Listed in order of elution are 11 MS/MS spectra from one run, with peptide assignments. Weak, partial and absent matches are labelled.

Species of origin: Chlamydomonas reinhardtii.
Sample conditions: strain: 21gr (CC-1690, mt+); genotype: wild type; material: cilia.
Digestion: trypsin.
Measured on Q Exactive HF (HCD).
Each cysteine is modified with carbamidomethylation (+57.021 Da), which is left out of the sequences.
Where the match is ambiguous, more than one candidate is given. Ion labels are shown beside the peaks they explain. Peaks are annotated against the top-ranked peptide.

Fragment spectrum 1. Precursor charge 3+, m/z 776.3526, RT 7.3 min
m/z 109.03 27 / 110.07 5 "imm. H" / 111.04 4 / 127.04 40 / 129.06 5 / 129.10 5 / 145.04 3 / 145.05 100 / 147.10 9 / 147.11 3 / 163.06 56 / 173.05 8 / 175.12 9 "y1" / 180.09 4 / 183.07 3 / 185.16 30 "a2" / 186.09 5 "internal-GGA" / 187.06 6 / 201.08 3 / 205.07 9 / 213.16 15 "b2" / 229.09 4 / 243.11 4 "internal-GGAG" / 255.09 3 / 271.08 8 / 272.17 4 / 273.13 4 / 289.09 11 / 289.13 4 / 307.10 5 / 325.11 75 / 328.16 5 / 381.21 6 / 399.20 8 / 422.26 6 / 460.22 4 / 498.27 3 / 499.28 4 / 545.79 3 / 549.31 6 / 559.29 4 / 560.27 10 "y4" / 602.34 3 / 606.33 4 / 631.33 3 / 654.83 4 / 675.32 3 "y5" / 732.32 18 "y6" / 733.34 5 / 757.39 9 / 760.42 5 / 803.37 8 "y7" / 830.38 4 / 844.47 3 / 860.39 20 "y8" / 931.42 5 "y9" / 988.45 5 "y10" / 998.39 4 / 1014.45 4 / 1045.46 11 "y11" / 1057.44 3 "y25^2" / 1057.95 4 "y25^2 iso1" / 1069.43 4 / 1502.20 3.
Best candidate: VISGASSHGDGGAGGAGGAGAGDEQQR picked at isotope +1
How sure: 0.90
Protein: Inositol polyphosphate-related phosphatase domain-containing protein (CHLRE_11g467546v5, A0A2K3D791) | Protein positions: 302-328

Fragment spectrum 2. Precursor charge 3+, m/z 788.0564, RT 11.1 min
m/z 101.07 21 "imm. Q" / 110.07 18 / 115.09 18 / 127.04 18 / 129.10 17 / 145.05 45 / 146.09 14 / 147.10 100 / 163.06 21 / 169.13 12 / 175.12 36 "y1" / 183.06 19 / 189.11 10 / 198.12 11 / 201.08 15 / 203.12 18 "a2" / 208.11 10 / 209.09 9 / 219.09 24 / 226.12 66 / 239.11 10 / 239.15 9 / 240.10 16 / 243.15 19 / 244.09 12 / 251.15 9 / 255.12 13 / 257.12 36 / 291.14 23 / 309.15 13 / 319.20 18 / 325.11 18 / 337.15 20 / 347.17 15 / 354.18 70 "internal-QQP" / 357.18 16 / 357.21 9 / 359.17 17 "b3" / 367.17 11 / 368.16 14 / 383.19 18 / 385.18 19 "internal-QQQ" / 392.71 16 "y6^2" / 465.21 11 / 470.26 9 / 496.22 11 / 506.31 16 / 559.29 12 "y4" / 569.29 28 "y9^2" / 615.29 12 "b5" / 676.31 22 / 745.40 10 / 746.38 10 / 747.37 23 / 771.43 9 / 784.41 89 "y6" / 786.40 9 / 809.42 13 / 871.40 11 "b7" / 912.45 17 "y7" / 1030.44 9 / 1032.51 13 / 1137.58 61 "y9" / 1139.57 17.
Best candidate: MVQQQQQPQQPQQPQQQQR picked at isotope +1
How sure: 0.85
Next best: none of these (0.15)
Protein: Uncharacterized protein (CHLRE_01g029800v5, A0A2K3E6P4) | Protein positions: 798-816

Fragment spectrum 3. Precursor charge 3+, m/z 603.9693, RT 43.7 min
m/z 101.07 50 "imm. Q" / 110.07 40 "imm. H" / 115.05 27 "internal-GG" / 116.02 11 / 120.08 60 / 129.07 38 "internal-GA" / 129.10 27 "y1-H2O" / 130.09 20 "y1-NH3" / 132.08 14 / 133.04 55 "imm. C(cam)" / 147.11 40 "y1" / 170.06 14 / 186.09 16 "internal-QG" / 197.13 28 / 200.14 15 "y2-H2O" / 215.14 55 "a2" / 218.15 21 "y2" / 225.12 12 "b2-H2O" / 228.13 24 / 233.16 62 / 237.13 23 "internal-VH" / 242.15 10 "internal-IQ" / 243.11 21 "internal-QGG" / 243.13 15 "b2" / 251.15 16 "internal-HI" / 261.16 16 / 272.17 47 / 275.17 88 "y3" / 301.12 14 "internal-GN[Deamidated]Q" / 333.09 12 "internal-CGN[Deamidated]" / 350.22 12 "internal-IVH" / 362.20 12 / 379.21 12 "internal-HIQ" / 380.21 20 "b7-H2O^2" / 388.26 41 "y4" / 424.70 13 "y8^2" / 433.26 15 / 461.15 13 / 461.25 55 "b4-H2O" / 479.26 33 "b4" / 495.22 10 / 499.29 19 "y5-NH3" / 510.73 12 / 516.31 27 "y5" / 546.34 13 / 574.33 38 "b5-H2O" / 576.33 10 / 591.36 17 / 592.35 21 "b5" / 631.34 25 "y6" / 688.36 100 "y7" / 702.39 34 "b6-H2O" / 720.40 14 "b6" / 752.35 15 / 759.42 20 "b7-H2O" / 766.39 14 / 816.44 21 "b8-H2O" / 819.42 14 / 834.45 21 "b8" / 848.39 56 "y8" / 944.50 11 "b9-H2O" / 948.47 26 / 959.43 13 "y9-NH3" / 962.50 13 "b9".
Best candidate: EIVHIQGGQCGN[Deamidated]QIGAK
How sure: 0.95
Protein: Tubulin beta-1/beta-2 chain (TUBB1, P04690) | Protein positions: 3-19

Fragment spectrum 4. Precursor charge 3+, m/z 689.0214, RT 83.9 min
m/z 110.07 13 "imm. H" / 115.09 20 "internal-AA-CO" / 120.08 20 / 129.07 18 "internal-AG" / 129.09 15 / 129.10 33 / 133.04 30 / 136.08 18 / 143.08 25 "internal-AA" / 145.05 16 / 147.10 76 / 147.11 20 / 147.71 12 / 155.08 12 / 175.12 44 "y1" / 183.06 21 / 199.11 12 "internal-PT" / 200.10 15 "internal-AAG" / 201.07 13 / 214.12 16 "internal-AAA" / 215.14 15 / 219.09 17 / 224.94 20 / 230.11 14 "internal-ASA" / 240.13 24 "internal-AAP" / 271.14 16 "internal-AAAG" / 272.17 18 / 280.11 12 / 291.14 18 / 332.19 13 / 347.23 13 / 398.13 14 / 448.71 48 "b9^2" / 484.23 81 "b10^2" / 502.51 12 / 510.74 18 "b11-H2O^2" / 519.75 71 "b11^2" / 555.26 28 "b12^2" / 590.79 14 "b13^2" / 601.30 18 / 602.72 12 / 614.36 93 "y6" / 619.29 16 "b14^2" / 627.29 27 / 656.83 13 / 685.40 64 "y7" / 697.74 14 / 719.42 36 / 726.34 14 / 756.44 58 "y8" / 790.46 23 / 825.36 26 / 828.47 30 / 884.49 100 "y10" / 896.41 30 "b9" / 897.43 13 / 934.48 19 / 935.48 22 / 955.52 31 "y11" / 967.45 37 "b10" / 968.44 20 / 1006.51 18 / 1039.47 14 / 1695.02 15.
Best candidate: SIHASAEEAAAAAGAAAPTVAAR picked at isotope +1
How sure: 0.99
Protein: AAA+ ATPase domain-containing protein (CHLRE_02g107350v5, A0A2K3E2Q0) | Protein positions: 4010-4032

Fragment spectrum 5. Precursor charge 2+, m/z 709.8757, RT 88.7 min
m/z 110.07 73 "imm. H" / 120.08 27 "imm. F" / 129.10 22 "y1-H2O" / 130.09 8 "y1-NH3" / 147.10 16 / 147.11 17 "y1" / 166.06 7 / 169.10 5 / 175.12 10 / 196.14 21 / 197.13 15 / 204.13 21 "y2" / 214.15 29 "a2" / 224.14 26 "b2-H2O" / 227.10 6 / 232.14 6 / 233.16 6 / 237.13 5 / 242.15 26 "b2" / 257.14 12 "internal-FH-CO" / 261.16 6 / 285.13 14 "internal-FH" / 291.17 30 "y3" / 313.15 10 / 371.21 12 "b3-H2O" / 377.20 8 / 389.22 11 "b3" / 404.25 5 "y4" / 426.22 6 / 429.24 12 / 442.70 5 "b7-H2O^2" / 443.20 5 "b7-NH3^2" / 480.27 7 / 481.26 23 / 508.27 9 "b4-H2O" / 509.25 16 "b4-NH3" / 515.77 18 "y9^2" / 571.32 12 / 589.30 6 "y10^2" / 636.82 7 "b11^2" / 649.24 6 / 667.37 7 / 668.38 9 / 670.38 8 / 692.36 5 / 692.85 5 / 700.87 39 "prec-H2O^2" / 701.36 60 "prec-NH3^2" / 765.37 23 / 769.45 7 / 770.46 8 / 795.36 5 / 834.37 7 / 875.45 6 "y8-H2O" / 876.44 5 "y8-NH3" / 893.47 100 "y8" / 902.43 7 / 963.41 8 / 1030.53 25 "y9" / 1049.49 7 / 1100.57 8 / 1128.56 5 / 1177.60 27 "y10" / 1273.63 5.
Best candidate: QLFHPEQLISGK plus a sodium ion in place of a proton (+21.982 Da), site not determined
How sure: 0.90

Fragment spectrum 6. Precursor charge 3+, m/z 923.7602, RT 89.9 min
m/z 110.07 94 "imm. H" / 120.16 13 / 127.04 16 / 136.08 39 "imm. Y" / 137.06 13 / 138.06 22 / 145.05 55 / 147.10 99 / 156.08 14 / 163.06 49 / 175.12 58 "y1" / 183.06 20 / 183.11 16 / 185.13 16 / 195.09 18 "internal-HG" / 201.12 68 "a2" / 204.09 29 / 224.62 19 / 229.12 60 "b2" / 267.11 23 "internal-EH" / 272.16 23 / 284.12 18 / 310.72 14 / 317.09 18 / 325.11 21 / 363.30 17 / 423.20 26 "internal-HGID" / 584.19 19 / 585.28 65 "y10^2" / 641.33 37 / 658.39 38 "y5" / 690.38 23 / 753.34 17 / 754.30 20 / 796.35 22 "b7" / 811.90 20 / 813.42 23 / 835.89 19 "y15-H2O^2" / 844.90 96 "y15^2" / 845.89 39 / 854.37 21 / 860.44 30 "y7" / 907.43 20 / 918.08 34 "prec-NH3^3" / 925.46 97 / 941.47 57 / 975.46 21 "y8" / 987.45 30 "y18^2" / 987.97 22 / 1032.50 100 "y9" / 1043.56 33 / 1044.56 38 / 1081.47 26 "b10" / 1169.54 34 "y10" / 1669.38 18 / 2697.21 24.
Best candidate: EVVSDEHGIDPTGTYHGDSDLQLER
How sure: 0.90
Protein: Tubulin beta-1/beta-2 chain (TUBB1, P04690) | Protein positions: 22-46

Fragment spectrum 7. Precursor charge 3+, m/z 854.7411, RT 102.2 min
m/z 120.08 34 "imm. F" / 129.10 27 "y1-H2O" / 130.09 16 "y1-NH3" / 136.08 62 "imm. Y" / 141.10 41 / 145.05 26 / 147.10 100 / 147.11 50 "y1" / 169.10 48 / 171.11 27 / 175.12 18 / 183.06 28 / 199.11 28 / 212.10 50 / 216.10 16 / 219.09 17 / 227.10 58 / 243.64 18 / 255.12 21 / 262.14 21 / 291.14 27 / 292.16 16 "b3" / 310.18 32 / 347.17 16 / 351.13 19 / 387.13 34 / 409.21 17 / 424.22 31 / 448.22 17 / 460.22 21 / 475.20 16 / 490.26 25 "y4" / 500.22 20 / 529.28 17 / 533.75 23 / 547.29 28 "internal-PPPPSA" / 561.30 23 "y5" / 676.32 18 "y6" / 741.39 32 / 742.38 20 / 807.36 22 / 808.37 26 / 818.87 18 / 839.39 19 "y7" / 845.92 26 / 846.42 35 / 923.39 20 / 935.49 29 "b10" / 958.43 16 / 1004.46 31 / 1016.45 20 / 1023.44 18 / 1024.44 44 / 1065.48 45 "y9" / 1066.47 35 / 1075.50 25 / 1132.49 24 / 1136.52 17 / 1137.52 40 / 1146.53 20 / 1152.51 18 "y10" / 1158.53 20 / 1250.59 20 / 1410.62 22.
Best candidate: PPPPPPPPSAPNFDSPEYDASQQK picked at isotope +2
How sure: 0.90
Protein: Uncharacterized protein (CHLRE_14g630200v5, A0A2K3CYM6) | Protein positions: 2-25

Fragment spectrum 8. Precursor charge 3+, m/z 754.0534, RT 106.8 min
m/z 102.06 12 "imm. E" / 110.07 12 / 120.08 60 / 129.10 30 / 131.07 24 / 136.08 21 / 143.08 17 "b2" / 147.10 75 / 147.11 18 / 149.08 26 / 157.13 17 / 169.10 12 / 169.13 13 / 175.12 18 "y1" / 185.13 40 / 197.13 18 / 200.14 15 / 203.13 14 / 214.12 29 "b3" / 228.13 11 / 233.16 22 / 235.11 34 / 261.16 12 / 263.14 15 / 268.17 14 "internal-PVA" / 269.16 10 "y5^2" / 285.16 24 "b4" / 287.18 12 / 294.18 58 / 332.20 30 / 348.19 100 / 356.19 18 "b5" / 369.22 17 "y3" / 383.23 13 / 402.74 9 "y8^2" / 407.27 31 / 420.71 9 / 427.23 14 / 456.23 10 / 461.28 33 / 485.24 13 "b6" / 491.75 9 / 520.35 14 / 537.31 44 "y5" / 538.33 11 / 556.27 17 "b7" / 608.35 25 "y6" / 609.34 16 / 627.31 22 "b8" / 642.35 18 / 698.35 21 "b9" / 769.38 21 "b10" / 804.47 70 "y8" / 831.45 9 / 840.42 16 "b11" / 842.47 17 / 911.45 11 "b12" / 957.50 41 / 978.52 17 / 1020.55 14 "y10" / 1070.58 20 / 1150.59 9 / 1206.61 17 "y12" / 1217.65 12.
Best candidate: AAAAAEAAAAAAAAGESEPVAPAPPR picked at isotope +1
How sure: 0.99
Protein: Uncharacterized protein (CHLRE_09g400923v5, A0A2K3DF11) | Protein positions: 933-958

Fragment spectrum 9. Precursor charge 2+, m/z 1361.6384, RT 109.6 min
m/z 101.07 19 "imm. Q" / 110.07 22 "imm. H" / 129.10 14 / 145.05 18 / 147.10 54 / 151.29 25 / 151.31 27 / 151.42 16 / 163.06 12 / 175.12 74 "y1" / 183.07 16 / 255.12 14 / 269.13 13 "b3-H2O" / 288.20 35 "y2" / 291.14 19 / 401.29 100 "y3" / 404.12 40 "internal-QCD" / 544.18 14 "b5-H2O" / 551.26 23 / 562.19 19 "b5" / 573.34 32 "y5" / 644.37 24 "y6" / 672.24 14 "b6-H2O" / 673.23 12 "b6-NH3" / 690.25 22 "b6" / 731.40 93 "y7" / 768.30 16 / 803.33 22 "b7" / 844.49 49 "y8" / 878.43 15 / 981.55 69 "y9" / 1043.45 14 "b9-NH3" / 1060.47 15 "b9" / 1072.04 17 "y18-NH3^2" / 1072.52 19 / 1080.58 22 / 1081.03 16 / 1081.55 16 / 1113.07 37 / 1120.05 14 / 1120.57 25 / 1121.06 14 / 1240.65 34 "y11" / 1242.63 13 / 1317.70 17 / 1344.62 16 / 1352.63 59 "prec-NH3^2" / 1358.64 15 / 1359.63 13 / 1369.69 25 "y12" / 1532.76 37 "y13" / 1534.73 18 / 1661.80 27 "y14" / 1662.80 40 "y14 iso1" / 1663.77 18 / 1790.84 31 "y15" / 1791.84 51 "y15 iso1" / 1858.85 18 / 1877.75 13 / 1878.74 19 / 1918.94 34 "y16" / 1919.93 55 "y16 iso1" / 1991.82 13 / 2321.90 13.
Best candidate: GTQCDQIKEEYECVHLSAGDLLR picked at isotope +1
How sure: 0.99
Protein: adenylate kinase (CHLRE_01g029750v5, A0A2K3E6L7)

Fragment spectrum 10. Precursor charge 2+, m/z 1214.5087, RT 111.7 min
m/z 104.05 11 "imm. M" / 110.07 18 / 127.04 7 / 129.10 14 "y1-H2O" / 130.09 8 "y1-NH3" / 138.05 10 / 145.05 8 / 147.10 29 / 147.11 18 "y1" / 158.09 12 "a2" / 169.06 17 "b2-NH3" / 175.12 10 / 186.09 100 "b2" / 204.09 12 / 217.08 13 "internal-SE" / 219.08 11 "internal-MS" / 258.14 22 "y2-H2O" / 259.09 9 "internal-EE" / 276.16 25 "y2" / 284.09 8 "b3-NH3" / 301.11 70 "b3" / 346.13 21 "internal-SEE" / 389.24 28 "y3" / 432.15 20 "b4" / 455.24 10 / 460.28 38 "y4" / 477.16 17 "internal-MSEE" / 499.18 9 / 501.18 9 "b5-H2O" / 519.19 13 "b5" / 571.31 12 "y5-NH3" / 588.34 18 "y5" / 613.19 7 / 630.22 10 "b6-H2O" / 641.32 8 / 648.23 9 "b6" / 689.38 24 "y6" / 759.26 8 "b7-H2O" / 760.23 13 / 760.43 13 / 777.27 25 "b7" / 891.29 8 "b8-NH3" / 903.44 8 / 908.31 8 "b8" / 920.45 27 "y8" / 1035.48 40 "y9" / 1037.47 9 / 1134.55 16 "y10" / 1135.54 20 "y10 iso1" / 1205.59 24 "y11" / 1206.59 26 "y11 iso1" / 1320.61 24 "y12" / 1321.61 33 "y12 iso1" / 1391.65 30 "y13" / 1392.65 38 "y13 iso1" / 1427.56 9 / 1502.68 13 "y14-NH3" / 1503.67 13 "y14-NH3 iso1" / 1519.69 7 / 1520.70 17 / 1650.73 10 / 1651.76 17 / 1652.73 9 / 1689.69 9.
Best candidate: NADMSEEMQADAVDCATQALEK picked at isotope +1
How sure: 0.85
Next best: NADMSEEMQ[Deamidated]ADAVDCATQALEK (0.05)
Protein: Dynein 8 kDa light chain, flagellar outer arm (Q39580) | Protein positions: 12-33

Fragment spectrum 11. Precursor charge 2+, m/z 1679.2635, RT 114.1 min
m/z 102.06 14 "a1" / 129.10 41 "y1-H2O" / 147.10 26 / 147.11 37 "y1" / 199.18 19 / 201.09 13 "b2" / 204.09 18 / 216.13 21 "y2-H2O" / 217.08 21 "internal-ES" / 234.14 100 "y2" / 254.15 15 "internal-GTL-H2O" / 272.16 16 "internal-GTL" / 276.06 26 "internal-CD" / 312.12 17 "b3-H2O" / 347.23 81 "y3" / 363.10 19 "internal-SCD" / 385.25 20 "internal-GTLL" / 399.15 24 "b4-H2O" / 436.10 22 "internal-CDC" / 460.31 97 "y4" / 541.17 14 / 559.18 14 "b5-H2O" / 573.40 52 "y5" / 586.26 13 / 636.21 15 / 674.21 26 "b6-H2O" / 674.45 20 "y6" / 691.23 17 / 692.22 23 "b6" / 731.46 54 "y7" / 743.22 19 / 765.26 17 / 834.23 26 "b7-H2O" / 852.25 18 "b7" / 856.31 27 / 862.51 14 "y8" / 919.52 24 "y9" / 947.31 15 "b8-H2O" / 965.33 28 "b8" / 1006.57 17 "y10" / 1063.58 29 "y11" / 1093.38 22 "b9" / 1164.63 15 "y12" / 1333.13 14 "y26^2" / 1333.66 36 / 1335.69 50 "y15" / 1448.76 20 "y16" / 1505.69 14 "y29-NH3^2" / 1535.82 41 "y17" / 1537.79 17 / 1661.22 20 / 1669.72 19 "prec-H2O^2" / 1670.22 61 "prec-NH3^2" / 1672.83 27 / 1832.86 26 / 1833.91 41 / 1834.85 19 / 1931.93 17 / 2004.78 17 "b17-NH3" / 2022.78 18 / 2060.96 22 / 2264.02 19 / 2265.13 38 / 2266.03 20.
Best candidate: EAESCDCLQGFQVCHSLGGGTGSGMGTLLISK picked at isotope +1
How sure: 0.60
Next best: EAESCDCLQGFQ[Deamidated]VCHSLGGGTGSGMGTLLISK (0.35)
Protein: Tubulin beta-1/beta-2 chain (TUBB1, P04690) | Protein positions: 123-154